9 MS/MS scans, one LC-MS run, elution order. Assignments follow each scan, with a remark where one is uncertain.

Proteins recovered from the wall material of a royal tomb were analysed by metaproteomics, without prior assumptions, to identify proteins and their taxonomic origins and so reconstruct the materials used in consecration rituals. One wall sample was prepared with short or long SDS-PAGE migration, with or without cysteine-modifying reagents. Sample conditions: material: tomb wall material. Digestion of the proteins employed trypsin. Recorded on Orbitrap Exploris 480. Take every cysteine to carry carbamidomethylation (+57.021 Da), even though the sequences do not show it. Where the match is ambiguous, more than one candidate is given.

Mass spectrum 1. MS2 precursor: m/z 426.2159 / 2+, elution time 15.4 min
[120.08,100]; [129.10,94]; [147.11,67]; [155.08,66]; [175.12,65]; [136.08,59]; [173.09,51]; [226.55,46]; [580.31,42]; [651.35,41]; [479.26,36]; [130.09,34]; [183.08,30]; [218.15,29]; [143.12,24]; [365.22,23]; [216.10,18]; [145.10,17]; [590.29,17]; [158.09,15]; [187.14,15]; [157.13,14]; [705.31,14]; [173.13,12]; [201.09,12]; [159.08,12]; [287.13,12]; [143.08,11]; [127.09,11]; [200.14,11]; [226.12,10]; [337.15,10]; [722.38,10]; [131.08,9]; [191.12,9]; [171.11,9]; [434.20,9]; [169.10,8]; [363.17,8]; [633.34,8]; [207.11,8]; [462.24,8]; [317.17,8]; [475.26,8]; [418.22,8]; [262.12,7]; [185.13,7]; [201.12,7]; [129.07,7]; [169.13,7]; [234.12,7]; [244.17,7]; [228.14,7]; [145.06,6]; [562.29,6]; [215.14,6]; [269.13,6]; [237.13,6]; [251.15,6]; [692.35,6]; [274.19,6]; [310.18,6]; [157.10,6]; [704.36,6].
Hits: {"EAATNFAK": "99%"}
Calculated monoisotopic mass: 850.4185 Da | Error: -1.4 ppm | Bond coverage: 7 of 7 | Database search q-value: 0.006
Peak labels:
  120.08 F immonium
  129.10 y1-18
  130.09 y1-17
  143.08 int(AA)
  147.11 y1
  173.09 a2
  183.08 b2-18
  200.14 y2-18
  201.09 b2
  201.12 y2-17
  216.10 int(TN)
  218.15 y2
  234.12 int(NF-28)
  262.12 int(NF)
  269.13 int(ATN-18)
  287.13 int(ATN)
  317.17 y6-18(2+)
  363.17 int(TNF)
  365.22 y3
  434.20 int(ATNF)
  462.24 y4-17
  479.26 y4
  580.31 y5
  633.34 y6-18
  651.35 y6
  705.31 b7
  722.38 y7

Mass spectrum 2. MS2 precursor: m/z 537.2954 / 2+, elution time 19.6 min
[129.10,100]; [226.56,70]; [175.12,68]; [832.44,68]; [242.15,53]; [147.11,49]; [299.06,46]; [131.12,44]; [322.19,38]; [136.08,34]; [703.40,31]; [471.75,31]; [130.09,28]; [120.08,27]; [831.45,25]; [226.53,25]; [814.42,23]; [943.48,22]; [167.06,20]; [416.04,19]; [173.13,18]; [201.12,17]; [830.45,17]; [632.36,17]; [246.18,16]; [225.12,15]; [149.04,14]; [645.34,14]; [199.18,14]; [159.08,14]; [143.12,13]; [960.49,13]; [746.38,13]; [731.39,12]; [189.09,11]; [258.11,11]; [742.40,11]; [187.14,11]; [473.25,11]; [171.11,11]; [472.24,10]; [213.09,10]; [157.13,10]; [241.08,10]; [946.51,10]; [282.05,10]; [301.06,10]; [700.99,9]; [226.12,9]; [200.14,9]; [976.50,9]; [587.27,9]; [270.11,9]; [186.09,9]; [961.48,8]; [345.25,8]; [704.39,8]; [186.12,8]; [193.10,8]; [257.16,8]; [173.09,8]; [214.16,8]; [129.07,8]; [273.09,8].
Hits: {"IQEAGTEVVK": "98%"}
Calculated monoisotopic mass: 1072.5764 Da | Error: -0.2 ppm | Bond coverage: 7 of 9 | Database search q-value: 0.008
Peak labels:
  129.10 y1-18
  130.09 y1-17
  147.11 y1
  214.16 a2
  225.12 b2-17
  242.15 b2
  246.18 y2
  258.11 int(EAG)
  345.25 y3
  471.75 y9-18(2+)
  472.24 y9-17(2+)
  632.36 y6
  703.40 y7
  814.42 y8-18
  832.44 y8
  960.49 y9

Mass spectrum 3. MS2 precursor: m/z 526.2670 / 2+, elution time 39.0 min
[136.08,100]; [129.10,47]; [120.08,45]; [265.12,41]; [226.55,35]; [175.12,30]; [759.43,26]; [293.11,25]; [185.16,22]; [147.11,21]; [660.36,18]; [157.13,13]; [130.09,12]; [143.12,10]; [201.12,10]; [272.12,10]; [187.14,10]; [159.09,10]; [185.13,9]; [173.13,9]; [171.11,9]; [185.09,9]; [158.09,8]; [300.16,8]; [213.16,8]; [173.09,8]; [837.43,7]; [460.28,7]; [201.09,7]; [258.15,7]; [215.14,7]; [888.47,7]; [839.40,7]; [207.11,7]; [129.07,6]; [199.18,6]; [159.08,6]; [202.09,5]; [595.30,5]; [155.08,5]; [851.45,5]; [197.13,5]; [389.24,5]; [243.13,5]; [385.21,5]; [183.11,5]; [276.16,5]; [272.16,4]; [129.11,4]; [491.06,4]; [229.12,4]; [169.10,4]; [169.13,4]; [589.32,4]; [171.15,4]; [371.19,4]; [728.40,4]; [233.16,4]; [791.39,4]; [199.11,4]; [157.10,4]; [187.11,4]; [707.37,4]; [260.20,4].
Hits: {"YEVAEALEK": "99%"}
Calculated monoisotopic mass: 1050.5233 Da | Error: -3.7 ppm | Bond coverage: 8 of 8 | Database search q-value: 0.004
Peak labels:
  129.10 y1-18
  130.09 y1-17
  136.08 Y immonium
  147.11 y1
  258.15 y2-18
  265.12 a2
  272.12 int(AEA)
  276.16 y2
  293.11 b2
  300.16 int(EVA)
  371.19 int(VAEA)
  385.21 int(AEAL)
  389.24 y3
  460.28 y4
  589.32 y5
  660.36 y6
  759.43 y7
  888.47 y8

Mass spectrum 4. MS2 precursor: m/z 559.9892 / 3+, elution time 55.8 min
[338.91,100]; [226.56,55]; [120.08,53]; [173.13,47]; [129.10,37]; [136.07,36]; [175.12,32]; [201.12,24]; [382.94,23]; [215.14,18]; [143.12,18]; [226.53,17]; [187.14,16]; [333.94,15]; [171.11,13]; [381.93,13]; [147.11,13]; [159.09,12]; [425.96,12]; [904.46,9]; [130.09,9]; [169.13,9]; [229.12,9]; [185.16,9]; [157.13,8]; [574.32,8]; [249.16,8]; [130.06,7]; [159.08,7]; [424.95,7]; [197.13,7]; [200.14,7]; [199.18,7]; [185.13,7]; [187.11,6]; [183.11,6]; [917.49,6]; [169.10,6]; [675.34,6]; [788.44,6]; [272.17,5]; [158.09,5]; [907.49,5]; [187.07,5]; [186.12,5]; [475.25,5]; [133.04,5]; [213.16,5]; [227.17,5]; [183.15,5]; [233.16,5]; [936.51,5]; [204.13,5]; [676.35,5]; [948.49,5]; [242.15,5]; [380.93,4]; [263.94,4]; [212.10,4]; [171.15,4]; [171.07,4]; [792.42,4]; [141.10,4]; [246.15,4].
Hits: no peptide assigned

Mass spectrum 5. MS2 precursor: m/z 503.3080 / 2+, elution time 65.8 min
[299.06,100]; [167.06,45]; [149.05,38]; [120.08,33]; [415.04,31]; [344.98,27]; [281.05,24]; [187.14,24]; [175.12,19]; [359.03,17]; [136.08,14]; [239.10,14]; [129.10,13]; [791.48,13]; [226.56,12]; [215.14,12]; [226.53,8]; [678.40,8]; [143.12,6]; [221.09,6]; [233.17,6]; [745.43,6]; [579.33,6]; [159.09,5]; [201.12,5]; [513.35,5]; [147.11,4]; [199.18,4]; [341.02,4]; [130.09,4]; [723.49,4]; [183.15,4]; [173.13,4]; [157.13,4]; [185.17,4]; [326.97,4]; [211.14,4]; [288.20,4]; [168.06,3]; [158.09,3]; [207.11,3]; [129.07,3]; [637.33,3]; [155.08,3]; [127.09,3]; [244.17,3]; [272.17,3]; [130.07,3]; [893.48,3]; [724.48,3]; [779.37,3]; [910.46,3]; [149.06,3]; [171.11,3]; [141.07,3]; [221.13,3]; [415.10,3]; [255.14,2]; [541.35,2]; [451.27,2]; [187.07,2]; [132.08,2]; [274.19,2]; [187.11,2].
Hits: {"TLLVQYLR": "90%"}
Calculated monoisotopic mass: 1004.6019 Da | Error: -0.4 ppm | Bond coverage: 6 of 7 | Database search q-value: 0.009
Peak labels:
  136.08 Y immonium
  158.09 y1-17
  175.12 y1
  187.14 a2
  215.14 b2
  288.20 y2
  451.27 y3
  579.33 y4
  678.40 y5
  791.48 y6

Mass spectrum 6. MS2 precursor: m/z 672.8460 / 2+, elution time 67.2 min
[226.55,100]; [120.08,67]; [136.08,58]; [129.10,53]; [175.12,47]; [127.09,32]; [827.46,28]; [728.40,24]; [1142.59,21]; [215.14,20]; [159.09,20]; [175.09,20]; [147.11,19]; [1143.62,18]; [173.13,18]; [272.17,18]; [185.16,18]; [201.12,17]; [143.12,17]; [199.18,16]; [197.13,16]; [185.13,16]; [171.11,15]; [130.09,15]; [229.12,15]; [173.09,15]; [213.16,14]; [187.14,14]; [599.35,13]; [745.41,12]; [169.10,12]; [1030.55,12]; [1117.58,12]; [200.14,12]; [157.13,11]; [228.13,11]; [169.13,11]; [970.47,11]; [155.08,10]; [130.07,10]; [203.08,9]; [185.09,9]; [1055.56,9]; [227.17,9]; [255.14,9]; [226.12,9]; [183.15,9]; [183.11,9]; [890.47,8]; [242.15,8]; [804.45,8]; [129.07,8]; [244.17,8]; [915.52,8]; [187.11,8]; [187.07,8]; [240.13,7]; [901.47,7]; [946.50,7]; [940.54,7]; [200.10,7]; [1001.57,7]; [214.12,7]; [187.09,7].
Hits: {"AM[Oxidation]ADLVEVEVPR": "90%"}
Calculated monoisotopic mass: 1343.6755 Da | Error: +1.4 ppm | Bond coverage: 7 of 11 | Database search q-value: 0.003
Peak labels:
  155.08 b2-64
  175.12 y1
  226.12 b3-64
  255.14 y2-17
  272.17 y2
  599.35 y5
  728.40 y6
  827.46 y7
  940.54 y8
  1055.56 y9

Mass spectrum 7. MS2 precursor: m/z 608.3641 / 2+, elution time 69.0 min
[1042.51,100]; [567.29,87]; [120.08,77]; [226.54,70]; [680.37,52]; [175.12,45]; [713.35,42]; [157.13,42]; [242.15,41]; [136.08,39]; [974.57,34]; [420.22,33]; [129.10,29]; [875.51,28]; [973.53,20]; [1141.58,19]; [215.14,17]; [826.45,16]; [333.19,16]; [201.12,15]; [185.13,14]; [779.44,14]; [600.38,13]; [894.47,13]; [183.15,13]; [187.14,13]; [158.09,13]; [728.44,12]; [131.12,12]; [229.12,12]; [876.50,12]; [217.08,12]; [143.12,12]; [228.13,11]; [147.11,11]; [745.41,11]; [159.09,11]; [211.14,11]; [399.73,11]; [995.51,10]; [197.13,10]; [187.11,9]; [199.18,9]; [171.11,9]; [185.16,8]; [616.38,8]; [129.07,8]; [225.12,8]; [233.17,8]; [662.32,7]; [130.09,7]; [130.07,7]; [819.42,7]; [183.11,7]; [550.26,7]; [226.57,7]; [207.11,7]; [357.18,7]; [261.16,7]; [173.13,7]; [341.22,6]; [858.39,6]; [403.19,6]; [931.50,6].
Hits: {"IQVFQGVVIGR": "80%"}
Peak labels:
  120.08 F immonium
  158.09 y1-17
  175.12 y1
  225.12 b2-17
  242.15 b2
  341.22 b3
  600.38 y6
  728.44 y7
  875.51 y8
  974.57 y9

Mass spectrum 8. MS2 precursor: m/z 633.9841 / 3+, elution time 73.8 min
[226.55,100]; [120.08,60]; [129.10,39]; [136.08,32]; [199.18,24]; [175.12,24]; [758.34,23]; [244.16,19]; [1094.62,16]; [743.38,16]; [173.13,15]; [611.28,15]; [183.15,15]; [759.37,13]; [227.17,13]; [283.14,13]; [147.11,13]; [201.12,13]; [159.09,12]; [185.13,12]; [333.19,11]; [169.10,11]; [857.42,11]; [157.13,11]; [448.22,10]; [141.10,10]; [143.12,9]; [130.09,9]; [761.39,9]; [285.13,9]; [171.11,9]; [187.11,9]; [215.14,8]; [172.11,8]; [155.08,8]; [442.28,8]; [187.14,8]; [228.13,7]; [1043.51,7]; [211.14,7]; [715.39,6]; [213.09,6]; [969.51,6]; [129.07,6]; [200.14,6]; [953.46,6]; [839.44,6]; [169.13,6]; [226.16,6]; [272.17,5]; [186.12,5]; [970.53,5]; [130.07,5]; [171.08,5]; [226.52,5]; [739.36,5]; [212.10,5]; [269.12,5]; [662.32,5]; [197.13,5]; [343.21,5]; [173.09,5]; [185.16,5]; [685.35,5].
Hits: {"FHLYTVPGQVFYDASR": "99%"}
Calculated monoisotopic mass: 1898.9315 Da | Error: -0.6 ppm | Bond coverage: 9 of 15 | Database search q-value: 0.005
Peak labels:
  120.08 F immonium
  136.08 Y immonium
  175.12 y1
  283.14 int(PGQ)
  285.13 b2
  333.19 y3
  448.22 y4
  611.28 y5
  662.32 b5
  743.38 b6-18
  758.34 y6
  761.39 b6
  857.42 y7

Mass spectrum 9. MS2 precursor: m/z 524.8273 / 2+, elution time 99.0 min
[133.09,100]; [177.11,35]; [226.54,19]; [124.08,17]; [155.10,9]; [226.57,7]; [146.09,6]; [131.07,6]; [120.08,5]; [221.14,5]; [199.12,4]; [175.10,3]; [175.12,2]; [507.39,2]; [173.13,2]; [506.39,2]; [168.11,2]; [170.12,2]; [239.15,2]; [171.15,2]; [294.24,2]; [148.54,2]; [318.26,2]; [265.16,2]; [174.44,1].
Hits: no confident match